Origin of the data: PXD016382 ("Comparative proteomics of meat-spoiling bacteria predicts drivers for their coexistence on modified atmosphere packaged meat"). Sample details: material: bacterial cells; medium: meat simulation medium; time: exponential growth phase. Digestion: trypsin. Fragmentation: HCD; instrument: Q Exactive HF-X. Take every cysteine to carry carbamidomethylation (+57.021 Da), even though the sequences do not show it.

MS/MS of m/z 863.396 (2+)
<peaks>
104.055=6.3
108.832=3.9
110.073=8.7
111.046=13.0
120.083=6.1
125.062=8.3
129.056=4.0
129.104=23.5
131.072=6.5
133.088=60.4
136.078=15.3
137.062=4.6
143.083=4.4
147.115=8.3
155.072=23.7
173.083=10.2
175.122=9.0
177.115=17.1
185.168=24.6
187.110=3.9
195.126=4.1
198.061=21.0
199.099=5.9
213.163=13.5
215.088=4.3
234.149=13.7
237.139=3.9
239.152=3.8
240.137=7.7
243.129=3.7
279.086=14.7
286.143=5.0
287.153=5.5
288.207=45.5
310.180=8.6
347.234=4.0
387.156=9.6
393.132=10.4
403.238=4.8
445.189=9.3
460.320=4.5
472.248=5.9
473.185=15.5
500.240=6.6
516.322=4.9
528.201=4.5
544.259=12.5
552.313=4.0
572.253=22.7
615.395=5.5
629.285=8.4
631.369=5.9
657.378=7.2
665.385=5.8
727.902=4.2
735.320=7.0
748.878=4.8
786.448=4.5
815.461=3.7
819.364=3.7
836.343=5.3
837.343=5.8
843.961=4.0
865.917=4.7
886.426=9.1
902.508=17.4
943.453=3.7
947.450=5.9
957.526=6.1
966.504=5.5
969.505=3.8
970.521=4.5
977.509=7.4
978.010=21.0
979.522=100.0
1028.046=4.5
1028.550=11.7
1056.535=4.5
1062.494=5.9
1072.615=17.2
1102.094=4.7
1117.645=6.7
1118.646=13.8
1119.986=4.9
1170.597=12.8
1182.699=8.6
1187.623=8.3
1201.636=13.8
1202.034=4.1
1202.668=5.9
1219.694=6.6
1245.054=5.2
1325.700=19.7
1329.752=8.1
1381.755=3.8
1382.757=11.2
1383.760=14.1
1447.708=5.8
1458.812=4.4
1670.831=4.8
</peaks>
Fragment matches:
imm(M)	104.055
imm(F)	120.083
y1-18	129.104
imm(Y)	136.078
y1	147.115
b2-64	215.088
y2	234.149
b2	279.086
y3	347.234
b3	393.132
y4	460.320
y8	966.504
y10	1170.597
y12	1447.708
Sequence: MM(ox)NYGFNNYDLISK [tentative, 50%]; M(ox)MNYGFNNYDLISK [speculative, 35%]
Localization is not certain.